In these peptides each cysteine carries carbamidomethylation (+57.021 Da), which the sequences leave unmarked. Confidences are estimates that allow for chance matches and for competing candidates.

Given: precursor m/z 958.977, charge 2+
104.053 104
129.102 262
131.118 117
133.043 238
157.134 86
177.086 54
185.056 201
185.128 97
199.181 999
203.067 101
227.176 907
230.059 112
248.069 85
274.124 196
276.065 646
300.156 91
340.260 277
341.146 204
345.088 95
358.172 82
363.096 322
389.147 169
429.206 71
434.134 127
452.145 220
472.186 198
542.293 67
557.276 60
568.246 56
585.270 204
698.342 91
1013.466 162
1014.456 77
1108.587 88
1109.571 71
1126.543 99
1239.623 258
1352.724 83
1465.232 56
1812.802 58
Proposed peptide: LILADGGKPENMIICDSA, probability 90%
PTMs: only the fixed ones
Chemical formula: C81H137N21O28S2
Monoisotopic mass: 1915.9383 Da
Matched intensity: 78%
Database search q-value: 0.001
Precursor neutral mass: 1915.939 Da
Termini: one end was not made by the enzyme
Fragment ions: a2 at 199.181, b2 at 227.176, CD internal at 276.065, CDS internal at 363.096, b3 at 340.260, immonium C(cam) at 133.043, y4 at 452.145, PENMI internal at 585.270, PEN internal at 341.146, DS-H2O internal at 185.056, PENM internal at 472.186, IC internal at 274.124, ICD internal at 389.147, y4-H2O at 434.134, immonium M at 104.053, DS internal at 203.067, LA internal at 185.128, CDS-H2O internal at 345.088, LAD internal at 300.156, b11 at 1108.587, LA-CO internal at 157.134, CD-CO internal at 248.069, b13 at 1352.724, DGGK internal at 358.172, y2 at 177.086

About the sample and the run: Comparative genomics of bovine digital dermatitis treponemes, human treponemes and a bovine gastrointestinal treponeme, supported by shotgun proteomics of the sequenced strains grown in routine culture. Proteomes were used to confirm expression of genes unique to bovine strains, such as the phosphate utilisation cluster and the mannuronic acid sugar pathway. Sample conditions: organism: Treponema pedis; material: cell pellet. Digestion of the proteins employed trypsin. Instrument: Q Exactive.